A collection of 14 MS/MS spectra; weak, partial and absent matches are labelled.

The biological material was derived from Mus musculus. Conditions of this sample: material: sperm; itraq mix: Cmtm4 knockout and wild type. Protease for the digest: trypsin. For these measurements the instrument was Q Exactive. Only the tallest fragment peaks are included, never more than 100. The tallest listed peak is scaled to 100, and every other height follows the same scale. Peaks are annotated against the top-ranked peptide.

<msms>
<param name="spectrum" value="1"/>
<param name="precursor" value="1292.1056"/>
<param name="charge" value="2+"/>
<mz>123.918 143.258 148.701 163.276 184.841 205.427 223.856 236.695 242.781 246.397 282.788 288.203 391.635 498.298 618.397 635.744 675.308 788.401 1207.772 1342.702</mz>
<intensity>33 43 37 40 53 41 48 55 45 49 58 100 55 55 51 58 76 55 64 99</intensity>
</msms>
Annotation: 288.203 (y2 +LR) | 675.308 (b5) | 788.401 (b6 +L)
Likeliest peptide: [iTRAQ4plex]-VDSDNLC[Carbamidomethyl]TEEIFPTEGAGTDLR
Certainty: 0.60
Alternatives: nothing close

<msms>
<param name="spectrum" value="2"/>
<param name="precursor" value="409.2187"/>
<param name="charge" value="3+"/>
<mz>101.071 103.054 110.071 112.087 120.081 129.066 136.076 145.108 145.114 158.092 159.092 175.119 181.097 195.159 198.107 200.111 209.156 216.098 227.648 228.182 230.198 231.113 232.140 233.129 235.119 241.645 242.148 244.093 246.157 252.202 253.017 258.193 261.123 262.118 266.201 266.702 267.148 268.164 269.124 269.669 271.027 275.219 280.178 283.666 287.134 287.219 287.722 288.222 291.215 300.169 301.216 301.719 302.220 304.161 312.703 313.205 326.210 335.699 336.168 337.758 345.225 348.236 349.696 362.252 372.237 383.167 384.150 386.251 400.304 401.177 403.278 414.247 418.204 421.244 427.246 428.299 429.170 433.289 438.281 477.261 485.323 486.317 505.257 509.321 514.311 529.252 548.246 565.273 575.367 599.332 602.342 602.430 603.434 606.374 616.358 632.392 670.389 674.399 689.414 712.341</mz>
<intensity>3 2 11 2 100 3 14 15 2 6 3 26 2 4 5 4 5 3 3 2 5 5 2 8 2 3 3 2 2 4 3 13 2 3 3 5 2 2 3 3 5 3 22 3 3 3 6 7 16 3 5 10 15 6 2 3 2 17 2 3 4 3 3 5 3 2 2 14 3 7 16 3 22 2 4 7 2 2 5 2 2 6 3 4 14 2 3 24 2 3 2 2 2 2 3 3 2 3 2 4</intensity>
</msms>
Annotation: 175.119 (y1 +R) | 304.161 (y2 +E) | 418.204 (y3 +N) | 565.273 (y4 +F) | 712.341 (y5 +F) | 258.193 (b1 +[iTRAQ4plex]-L) | 386.251 (b2 +Q) | 514.311 (b3 +Q) | 158.092 (y1-NH3) | 287.134 (y2-NH3) | 401.177 (y3-NH3) | 548.246 (y4-NH3) | 230.198 (a1) | 486.317 (a3) | 216.098 (internal NE-CO) | 244.093 (internal NE) | 262.118 (internal FN) | 101.071 (Q immonium) | 112.087 (R-NH3 immonium) | 120.081 (F immonium) | 145.108 (tag ion)
Likeliest peptide: [iTRAQ4plex]-LQQFFNER
Certainty: 0.99
Alternatives: nothing close
Error: -2.5 ppm | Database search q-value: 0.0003

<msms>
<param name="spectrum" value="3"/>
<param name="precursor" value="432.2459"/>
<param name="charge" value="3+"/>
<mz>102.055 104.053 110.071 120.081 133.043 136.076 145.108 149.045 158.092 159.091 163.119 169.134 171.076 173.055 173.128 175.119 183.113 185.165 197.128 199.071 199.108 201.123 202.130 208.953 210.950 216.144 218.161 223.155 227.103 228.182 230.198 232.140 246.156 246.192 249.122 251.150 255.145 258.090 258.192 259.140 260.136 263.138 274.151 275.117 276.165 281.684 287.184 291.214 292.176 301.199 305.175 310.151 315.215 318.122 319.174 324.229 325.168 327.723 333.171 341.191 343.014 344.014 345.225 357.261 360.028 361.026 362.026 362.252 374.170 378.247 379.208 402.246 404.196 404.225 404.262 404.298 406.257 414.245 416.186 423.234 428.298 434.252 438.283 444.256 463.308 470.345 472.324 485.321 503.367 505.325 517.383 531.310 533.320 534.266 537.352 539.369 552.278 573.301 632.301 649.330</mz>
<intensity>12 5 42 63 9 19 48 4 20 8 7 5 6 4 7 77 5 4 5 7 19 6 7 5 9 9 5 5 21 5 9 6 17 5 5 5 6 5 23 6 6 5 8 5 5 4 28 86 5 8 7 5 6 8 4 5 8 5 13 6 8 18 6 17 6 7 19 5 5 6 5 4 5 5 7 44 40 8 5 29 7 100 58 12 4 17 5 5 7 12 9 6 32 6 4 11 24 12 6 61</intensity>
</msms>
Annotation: 175.119 (y1 +R) | 276.165 (y2 +T) | 423.234 (y3 +F) | 552.278 (y4 +E) | 649.330 (y5 +P) | 325.168 (y5^2) | 216.144 (b1 +[iTRAQ4plex]-A) | 287.184 (b2 +A) | 434.252 (b3 +F) | 533.320 (b4 +V) | 158.092 (y1-NH3) | 259.140 (y2-NH3) | 534.266 (y4-H2O) | 632.301 (y5-NH3) | 406.257 (a3) | 505.325 (a4) | 374.170 (internal PEF) | 102.055 (E immonium) | 120.081 (F immonium) | 145.108 (tag ion)
Likeliest peptide: [iTRAQ4plex]-AAFVLPEFTR
Certainty: 0.99
Alternatives: nothing close
Error: -3.4 ppm | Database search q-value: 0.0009

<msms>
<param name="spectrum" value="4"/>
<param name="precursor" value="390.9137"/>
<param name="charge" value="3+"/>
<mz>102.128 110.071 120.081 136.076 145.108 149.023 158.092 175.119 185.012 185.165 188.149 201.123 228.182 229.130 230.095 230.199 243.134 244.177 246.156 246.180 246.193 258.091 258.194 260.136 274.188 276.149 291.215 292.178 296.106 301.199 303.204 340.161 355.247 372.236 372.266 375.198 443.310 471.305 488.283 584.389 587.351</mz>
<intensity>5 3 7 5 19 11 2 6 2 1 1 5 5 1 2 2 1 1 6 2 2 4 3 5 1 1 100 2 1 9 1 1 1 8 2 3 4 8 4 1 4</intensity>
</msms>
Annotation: 175.119 (y1 +R) | 246.156 (y2 +A) | 375.198 (y3 +E) | 488.283 (y4 +L) | 587.351 (y5 +V) | 258.194 (b1 +[iTRAQ4plex]-I) | 372.236 (b2 +N) | 471.305 (b3 +V) | 584.389 (b4 +L) | 158.092 (y1-NH3) | 229.130 (y2-NH3) | 230.199 (a1) | 443.310 (a3) | 145.108 (tag ion)
Likeliest peptide: [iTRAQ4plex]-INVLVLEAR
Certainty: 0.99
Alternatives: nothing close
Error: -5.2 ppm | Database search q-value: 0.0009

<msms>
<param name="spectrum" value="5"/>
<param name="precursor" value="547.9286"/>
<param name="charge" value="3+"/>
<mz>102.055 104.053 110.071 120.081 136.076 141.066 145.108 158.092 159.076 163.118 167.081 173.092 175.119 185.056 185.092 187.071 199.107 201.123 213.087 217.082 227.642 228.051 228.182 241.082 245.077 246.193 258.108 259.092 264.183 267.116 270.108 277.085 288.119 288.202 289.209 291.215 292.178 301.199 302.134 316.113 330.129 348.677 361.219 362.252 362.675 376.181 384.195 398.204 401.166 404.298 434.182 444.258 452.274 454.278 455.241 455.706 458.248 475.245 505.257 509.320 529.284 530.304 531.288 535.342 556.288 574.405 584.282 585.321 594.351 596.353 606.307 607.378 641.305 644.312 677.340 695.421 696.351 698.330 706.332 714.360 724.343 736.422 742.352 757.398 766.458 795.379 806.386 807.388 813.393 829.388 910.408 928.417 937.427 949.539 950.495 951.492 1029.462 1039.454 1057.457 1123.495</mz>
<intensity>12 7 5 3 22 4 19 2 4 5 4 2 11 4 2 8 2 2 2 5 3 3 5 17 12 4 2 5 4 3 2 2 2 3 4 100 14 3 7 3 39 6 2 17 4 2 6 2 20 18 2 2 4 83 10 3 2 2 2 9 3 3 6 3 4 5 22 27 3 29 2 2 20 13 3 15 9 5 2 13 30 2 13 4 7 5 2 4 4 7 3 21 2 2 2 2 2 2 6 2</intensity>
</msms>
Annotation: 291.215 (y1 +K[iTRAQ4plex]) | 454.278 (y2 +Y) | 227.642 (y2^2) | 585.321 (y3 +M) | 714.360 (y4 +E) | 829.388 (y5 +D) | 292.178 (b1 +[iTRAQ4plex]-F) | 455.241 (b2 +Y) | 584.282 (b3 +E) | 641.305 (b4 +G) | 742.352 (b5 +T) | 813.393 (b6 +A) | 928.417 (b7 +D) | 1057.457 (b8 +E) | 696.351 (y4-H2O) | 348.677 (y4-H2O^2) | 724.343 (b5-H2O) | 795.379 (b6-H2O) | 910.408 (b7-H2O) | 1039.454 (b8-H2O) | 264.183 (a1) | 556.288 (a3) | 1029.462 (a8) | 141.066 (internal GT-H2O) | 159.076 (internal GT) | 173.092 (internal TA) | 187.071 (internal EG) | 217.082 (internal DE-CO) | 245.077 (internal DE) | 270.108 (internal EGT-H2O) | 288.119 (internal EGT) | 316.113 (internal ADE) | 102.055 (E immonium) | 104.053 (M immonium) | 120.081 (F immonium) | 136.076 (Y immonium) | 145.108 (tag ion)
Likeliest peptide: [iTRAQ4plex]-FYEGTADEMYK[iTRAQ4plex]
Certainty: 0.99
Alternatives: nothing close
Error: +0.2 ppm | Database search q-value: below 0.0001

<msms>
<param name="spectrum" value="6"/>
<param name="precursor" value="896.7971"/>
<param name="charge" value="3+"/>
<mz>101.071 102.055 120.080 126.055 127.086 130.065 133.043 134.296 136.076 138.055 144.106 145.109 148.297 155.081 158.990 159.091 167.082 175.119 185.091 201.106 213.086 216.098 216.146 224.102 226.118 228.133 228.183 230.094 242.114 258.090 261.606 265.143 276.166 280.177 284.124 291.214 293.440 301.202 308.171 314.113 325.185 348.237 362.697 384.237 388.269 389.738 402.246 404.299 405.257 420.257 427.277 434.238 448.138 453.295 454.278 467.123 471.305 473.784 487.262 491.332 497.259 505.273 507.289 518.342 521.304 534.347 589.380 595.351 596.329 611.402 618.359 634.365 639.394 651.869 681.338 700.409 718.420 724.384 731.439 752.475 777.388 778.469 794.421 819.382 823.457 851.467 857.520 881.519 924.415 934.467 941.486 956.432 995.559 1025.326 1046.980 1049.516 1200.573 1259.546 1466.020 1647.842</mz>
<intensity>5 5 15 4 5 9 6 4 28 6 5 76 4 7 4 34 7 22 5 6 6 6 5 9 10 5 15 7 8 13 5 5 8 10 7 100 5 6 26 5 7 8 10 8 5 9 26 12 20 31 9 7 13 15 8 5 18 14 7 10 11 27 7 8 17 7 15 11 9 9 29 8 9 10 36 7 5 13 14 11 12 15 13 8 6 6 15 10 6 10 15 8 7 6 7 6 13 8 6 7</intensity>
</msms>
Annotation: 291.214 (y1 +K[iTRAQ4plex]) | 420.257 (y2 +E) | 521.304 (y3 +T) | 681.338 (y4 +C[Carbamidomethyl]) | 794.421 (y5 +L) | 941.486 (y6 +F) | 1200.573 (y9 +GSD) | 308.171 (b1 +[iTRAQ4plex]-Y) | 778.469 (b4 +PTK[iTRAQ4plex]) | 389.738 (b4^2) | 473.784 (b6^2 +PA) | 651.869 (b9^2 +IEN) | 402.246 (y2-H2O) | 777.388 (y5-NH3) | 857.520 (b5-H2O) | 280.177 (a1) | 453.295 (internal PTK[iTRAQ4plex]-H2O) | 471.305 (internal PTK[iTRAQ4plex]) | 639.394 (internal PTK[iTRAQ4plex]PA) | 752.475 (internal PTK[iTRAQ4plex]PAI) | 102.055 (E immonium) | 120.080 (F immonium) | 133.043 (C(cam) immonium) | 136.076 (Y immonium) | 159.091 (W immonium) | 145.109 (tag ion)
Likeliest peptide: [iTRAQ4plex]-YPTK[iTRAQ4plex]PAIENWGSDFLC[Carbamidomethyl]TEK[iTRAQ4plex]
Certainty: 0.99
Alternatives: nothing close
Error: +2.4 ppm | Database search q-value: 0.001

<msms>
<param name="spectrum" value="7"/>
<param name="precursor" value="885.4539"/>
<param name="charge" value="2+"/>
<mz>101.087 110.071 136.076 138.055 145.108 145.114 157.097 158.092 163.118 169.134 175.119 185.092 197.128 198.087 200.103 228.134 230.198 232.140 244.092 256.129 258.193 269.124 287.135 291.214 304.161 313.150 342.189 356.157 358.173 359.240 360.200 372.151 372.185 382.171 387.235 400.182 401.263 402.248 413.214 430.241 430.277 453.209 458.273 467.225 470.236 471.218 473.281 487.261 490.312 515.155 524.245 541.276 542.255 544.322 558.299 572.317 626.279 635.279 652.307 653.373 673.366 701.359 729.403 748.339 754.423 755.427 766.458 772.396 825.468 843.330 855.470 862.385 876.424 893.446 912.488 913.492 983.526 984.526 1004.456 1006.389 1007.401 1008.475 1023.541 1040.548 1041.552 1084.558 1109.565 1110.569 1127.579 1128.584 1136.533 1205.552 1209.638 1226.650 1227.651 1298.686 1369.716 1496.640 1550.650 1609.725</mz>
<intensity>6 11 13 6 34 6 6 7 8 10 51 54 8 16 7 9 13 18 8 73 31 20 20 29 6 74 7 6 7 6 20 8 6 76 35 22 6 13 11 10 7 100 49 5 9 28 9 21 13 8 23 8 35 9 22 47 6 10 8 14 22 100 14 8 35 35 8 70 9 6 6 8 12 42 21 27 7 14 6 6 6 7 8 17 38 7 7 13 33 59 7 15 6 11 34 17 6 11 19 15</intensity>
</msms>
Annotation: 291.214 (y1 +K[iTRAQ4plex]) | 490.312 (y3 +AQ) | 653.373 (y4 +Y) | 766.458 (y5 +L) | 232.140 (b1 +[iTRAQ4plex]-S) | 360.200 (b2 +Q) | 473.281 (b3 +I) | 748.339 (b5 +C[Carbamidomethyl]D) | 862.385 (b6 +N) | 1004.456 (b8 +AA) | 401.263 (y2-H2O) | 402.248 (y2-NH3) | 342.189 (b2-H2O) | 136.076 (Y immonium) | 145.108 (tag ion)
Likeliest peptide: [iTRAQ4plex]-SQIC[Carbamidomethyl]DNAALYAQK[iTRAQ4plex]
Certainty: 0.90
Alternatives: nothing close
Error: -5.0 ppm | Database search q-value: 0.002

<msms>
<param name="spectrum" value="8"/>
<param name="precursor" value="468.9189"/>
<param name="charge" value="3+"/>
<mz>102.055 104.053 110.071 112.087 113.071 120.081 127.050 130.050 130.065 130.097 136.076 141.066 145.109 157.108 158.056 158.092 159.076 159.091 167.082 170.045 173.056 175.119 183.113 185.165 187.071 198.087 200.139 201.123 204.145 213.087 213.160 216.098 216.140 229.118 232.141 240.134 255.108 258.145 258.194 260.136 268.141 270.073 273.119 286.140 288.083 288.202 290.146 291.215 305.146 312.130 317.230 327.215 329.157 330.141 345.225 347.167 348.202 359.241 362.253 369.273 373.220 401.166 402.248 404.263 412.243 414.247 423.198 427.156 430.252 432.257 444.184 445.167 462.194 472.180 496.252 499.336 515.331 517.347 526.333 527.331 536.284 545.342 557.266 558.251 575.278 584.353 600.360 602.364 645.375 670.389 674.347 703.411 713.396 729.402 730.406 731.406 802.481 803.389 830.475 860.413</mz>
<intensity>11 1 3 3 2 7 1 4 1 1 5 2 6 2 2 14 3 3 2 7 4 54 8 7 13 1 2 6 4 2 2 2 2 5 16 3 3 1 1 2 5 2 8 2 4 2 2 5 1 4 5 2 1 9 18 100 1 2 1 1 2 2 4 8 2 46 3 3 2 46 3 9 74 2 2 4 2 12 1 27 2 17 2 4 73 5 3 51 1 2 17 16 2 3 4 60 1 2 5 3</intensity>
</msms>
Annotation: 175.119 (y1 +R) | 290.146 (y2 +D) | 347.167 (y3 +G) | 462.194 (y4 +D) | 575.278 (y5 +L) | 674.347 (y6 +V) | 803.389 (y7 +E) | 860.413 (y8 +G) | 232.141 (b1 +[iTRAQ4plex]-S) | 345.225 (b2 +L) | 432.257 (b3 +S) | 545.342 (b4 +L) | 602.364 (b5 +G) | 731.406 (b6 +E) | 830.475 (b7 +V) | 157.108 (y1-H2O) | 158.092 (y1-NH3) | 273.119 (y2-NH3) | 329.157 (y3-H2O) | 330.141 (y3-NH3) | 444.184 (y4-H2O) | 445.167 (y4-NH3) | 557.266 (y5-H2O) | 558.251 (y5-NH3) | 327.215 (b2-H2O) | 414.247 (b3-H2O) | 527.331 (b4-H2O) | 584.353 (b5-H2O) | 713.396 (b6-H2O) | 204.145 (a1) | 317.230 (a2) | 404.263 (a3) | 517.347 (a4) | 703.411 (a6) | 802.481 (a7) | 159.076 (internal GE-CO) | 173.056 (internal DG) | 183.113 (internal LS-H2O) | 185.165 (internal VL-CO) | 187.071 (internal GE) | 201.123 (internal LS) | 213.160 (internal VL) | 229.118 (internal EV) | 240.134 (internal SLG-H2O) | 258.145 (internal SLG) | 286.140 (internal GEV) | 288.083 (internal DGD) | 401.166 (internal LDGD) | 102.055 (E immonium) | 112.087 (R-NH3 immonium) | 145.109 (tag ion)
Likeliest peptide: [iTRAQ4plex]-SLSLGEVLDGDR
Certainty: 0.99
Alternatives: nothing close
Error: -2.1 ppm | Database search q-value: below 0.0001

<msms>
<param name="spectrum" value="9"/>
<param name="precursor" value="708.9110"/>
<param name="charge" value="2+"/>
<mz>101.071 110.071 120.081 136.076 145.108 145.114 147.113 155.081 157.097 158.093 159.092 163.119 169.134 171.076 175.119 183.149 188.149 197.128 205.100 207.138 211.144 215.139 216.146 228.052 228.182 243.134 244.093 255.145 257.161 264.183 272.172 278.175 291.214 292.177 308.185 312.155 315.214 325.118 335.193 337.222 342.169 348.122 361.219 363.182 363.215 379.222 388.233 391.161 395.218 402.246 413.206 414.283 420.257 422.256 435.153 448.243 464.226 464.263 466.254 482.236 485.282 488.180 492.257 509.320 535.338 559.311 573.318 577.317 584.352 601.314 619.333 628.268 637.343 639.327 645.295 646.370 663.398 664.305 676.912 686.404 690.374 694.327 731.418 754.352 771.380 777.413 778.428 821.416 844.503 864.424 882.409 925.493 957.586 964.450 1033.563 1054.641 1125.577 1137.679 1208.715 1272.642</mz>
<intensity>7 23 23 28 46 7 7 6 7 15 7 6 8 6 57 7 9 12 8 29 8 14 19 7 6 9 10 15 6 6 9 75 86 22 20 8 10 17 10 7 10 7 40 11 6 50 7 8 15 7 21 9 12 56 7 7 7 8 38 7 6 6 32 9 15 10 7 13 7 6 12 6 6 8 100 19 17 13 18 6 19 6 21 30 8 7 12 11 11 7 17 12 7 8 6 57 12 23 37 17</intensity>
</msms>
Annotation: 175.119 (y1 +R) | 272.172 (y2 +P) | 485.282 (y5 +GGV) | 584.352 (y6 +V) | 731.418 (y7 +F) | 844.503 (y8 +I) | 957.586 (y9 +L) | 1054.641 (y10 +P) | 216.146 (b1 +[iTRAQ4plex]-A) | 363.182 (b2 +M[Oxidation]) | 573.318 (b4 +PL) | 686.404 (b5 +I) | 158.093 (y1-NH3) | 255.145 (y2-NH3) | 1137.679 (y11-CH4SO) | 509.320 (b4-CH4SO) | 188.149 (a1) | 676.912 (p-CH4SO^2) | 120.081 (F immonium) | 145.108 (tag ion)
Likeliest peptide: [iTRAQ4plex]-AM[Oxidation]PLIFVGGVPR
Certainty: 0.99
Alternatives: nothing close
Error: -0.4 ppm | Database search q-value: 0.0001

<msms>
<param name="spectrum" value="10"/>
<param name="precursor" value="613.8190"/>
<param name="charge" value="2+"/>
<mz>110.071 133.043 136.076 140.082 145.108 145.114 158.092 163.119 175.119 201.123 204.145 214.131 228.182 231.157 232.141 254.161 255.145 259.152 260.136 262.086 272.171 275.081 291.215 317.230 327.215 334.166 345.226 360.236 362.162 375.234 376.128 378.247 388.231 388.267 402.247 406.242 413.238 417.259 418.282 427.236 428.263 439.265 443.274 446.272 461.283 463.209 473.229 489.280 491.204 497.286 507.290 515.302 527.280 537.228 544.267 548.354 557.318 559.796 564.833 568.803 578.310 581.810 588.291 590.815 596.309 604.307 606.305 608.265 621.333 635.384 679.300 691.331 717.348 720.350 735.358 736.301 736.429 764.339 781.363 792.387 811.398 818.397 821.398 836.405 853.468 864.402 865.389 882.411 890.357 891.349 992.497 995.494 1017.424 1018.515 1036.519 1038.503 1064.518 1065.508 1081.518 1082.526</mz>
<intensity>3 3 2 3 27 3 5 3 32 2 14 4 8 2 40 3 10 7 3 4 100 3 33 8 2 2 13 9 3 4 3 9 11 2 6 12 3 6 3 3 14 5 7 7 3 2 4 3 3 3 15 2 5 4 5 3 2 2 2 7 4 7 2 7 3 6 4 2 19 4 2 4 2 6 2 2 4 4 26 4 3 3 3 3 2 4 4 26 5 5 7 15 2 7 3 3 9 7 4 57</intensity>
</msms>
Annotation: 291.215 (y1 +K[iTRAQ4plex]) | 378.247 (y2 +S) | 548.354 (y4 +GL) | 635.384 (y5 +S) | 736.429 (y6 +T) | 362.162 (b2 +[iTRAQ4plex]-GC[Carbamidomethyl]) | 491.204 (b3 +E) | 736.301 (b6 +TSG) | 360.236 (y2-H2O) | 334.166 (a2) | 463.209 (a3) | 133.043 (C(cam) immonium) | 145.108 (tag ion)
Likeliest peptide: [iTRAQ4plex]-GC[Carbamidomethyl]ETSGLSK[iTRAQ4plex]
Certainty: 0.90
Alternatives: nothing close
Error: +1.5 ppm | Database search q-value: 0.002

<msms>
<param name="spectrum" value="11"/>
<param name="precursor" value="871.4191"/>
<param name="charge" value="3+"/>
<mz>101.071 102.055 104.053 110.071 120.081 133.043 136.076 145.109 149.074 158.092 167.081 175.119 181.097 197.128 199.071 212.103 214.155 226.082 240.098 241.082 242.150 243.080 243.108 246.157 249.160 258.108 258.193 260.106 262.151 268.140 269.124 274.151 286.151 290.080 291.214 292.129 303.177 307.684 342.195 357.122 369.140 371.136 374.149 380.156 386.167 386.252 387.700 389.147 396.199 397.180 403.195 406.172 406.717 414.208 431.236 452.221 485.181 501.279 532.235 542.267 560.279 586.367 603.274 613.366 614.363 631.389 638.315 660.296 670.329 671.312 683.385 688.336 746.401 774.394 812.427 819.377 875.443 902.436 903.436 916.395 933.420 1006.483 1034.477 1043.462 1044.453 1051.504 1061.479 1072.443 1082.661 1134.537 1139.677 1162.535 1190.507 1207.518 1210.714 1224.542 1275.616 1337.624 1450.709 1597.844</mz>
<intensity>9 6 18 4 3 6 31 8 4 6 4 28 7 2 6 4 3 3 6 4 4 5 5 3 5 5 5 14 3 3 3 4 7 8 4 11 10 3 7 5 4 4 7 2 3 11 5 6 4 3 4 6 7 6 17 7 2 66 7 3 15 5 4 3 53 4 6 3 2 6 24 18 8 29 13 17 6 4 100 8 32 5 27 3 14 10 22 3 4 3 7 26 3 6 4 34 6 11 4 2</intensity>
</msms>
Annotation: 175.119 (y1 +R) | 303.177 (y2 +Q) | 431.236 (y3 +Q) | 560.279 (y4 +E) | 688.336 (y5 +Q) | 819.377 (y6 +M) | 933.420 (y7 +N) | 1061.479 (y8 +Q) | 1224.542 (y9 +Y) | 1337.624 (y10 +L) | 1450.709 (y11 +L) | 258.193 (b1 +[iTRAQ4plex]-L) | 386.252 (b2 +Q) | 501.279 (b3 +D) | 614.363 (b4 +L) | 774.394 (b5 +C[Carbamidomethyl]) | 903.436 (b6 +E) | 1034.477 (b7 +M) | 1162.535 (b8 +Q) | 1275.616 (b9 +L) | 158.092 (y1-NH3) | 286.151 (y2-NH3) | 414.208 (y3-NH3) | 542.267 (y4-H2O) | 670.329 (y5-H2O) | 671.312 (y5-NH3) | 916.395 (y7-NH3) | 1043.462 (y8-H2O) | 1044.453 (y8-NH3) | 1207.518 (y9-NH3) | 586.367 (a4) | 746.401 (a5) | 875.443 (a6) | 1006.483 (a7) | 1134.537 (a8) | 214.155 (internal QL-CO) | 240.098 (internal QE-H2O) | 242.150 (internal QL) | 243.108 (internal QN) | 258.108 (internal QE) | 260.106 (internal MQ) | 290.080 (internal C[Carbamidomethyl]E) | 292.129 (internal YQ) | 374.149 (internal QNM) | 386.167 (internal QEQ) | 389.147 (internal DLC[Carbamidomethyl]) | 406.172 (internal YQN) | 101.071 (Q immonium) | 102.055 (E immonium) | 104.053 (M immonium) | 133.043 (C(cam) immonium) | 136.076 (Y immonium) | 145.109 (tag ion)
Likeliest peptide: [iTRAQ4plex]-LQDLC[Carbamidomethyl]EMQLLYQNMQEQQR
Certainty: 0.99
Alternatives: nothing close
Error: +1.5 ppm | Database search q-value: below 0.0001

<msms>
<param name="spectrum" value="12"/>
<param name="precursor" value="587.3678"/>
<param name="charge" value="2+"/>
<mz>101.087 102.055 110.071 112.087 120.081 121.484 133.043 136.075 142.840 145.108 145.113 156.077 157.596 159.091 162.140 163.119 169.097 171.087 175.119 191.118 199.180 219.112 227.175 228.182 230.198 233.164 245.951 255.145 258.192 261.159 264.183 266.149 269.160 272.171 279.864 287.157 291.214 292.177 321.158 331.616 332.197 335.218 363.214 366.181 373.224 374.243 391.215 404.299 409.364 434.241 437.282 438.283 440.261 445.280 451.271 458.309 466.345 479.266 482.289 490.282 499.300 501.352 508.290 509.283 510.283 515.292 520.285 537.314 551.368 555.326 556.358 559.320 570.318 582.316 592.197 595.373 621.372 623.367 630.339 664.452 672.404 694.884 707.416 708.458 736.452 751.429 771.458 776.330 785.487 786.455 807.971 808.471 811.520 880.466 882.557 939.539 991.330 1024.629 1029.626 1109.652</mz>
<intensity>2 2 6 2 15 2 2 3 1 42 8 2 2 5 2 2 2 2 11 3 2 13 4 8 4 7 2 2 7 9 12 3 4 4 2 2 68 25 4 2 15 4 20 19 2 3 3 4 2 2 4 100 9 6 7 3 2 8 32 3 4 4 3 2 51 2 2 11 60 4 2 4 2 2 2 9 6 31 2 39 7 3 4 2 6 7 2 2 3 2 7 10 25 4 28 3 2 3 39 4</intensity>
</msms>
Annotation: 291.214 (y1 +K[iTRAQ4plex]) | 438.283 (y2 +F) | 551.368 (y3 +L) | 664.452 (y4 +L) | 811.520 (y5 +F) | 882.557 (y6 +A) | 292.177 (b1 +[iTRAQ4plex]-F) | 363.214 (b2 +A) | 510.283 (b3 +F) | 623.367 (b4 +L) | 736.452 (b5 +L) | 264.183 (a1) | 335.218 (a2) | 482.289 (a3) | 595.373 (a4) | 708.458 (a5) | 191.118 (internal AF-CO) | 199.180 (internal LL-CO) | 219.112 (internal AF) | 227.175 (internal LL) | 233.164 (internal FL-CO) | 261.159 (internal FL) | 332.197 (internal AFL) | 374.243 (internal FLL) | 445.280 (internal AFLL) | 120.081 (F immonium) | 145.108 (tag ion)
Likeliest peptide: [iTRAQ4plex]-FAFLLFK[iTRAQ4plex]
Certainty: 0.99
Alternatives: nothing close
Error: +0.8 ppm | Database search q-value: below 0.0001

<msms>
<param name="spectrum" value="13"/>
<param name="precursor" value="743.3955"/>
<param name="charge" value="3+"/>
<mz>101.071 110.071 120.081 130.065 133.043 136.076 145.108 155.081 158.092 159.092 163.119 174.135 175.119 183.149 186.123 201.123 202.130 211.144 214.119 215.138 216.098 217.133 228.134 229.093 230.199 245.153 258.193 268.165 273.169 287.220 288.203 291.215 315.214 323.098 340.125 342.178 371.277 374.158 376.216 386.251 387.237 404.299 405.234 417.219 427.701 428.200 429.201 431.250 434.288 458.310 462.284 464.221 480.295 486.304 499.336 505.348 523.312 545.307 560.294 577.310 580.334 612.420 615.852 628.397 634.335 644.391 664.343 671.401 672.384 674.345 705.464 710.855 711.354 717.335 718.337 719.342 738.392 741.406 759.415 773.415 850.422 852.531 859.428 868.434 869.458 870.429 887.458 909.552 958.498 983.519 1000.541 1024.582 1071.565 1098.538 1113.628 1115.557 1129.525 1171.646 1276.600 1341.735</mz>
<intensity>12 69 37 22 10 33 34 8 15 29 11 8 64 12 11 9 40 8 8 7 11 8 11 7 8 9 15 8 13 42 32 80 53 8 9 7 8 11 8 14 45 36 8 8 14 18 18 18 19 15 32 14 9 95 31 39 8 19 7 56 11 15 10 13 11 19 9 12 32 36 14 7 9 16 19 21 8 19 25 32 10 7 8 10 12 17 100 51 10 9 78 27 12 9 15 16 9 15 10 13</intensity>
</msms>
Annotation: 175.119 (y1 +R) | 288.203 (y2 +I) | 545.307 (y4 +QE) | 674.345 (y5 +E) | 773.415 (y6 +V) | 1000.541 (y8 +IN) | 1113.628 (y9 +L) | 258.193 (b1 +[iTRAQ4plex]-L) | 387.237 (b2 +E) | 486.304 (b3 +V) | 672.384 (b4 +W) | 759.415 (b5 +S) | 1115.557 (b8 +QNN) | 1341.735 (b10 +LI) | 158.092 (y1-NH3) | 870.429 (y7-NH3) | 741.406 (b5-H2O) | 869.458 (b6-H2O) | 1098.538 (b8-NH3) | 230.199 (a1) | 458.310 (a3) | 644.391 (a4) | 342.178 (internal NNL) | 101.071 (Q immonium) | 159.092 (W immonium) | 145.108 (tag ion)
Likeliest peptide: [iTRAQ4plex]-LEVWSQNNLINVEQEIR
Certainty: 0.99
Alternatives: nothing close
Error: -3.2 ppm | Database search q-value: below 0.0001

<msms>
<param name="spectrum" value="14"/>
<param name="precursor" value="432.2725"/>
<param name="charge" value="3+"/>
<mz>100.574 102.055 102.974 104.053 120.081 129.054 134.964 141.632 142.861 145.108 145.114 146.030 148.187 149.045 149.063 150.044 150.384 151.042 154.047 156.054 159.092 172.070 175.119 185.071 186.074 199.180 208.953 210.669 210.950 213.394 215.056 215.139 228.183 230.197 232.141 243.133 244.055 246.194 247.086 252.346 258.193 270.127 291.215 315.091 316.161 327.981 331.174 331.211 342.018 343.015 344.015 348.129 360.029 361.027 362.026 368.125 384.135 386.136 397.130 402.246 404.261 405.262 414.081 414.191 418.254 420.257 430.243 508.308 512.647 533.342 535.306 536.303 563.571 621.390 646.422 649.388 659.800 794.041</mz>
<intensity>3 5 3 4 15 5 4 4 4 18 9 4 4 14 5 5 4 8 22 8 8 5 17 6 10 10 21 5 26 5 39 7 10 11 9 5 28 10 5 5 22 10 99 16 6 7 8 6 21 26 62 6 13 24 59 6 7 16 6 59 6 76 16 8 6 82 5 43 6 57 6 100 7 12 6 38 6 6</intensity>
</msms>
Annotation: 291.215 (y1 +K[iTRAQ4plex]) | 420.257 (y2 +E) | 533.342 (y3 +L) | 646.422 (y4 +L) | 258.193 (b1 +[iTRAQ4plex]-L) | 405.262 (b2 +F) | 536.303 (b3 +M) | 649.388 (b4 +L) | 402.246 (y2-H2O) | 230.197 (a1) | 508.308 (a3) | 621.390 (a4) | 215.139 (internal LE-CO) | 243.133 (internal LE) | 102.055 (E immonium) | 104.053 (M immonium) | 120.081 (F immonium) | 145.108 (tag ion)
Likeliest peptide: [iTRAQ4plex]-LFMLLLEK[iTRAQ4plex]
Certainty: 0.99
Alternatives: nothing close
Error: -1.3 ppm | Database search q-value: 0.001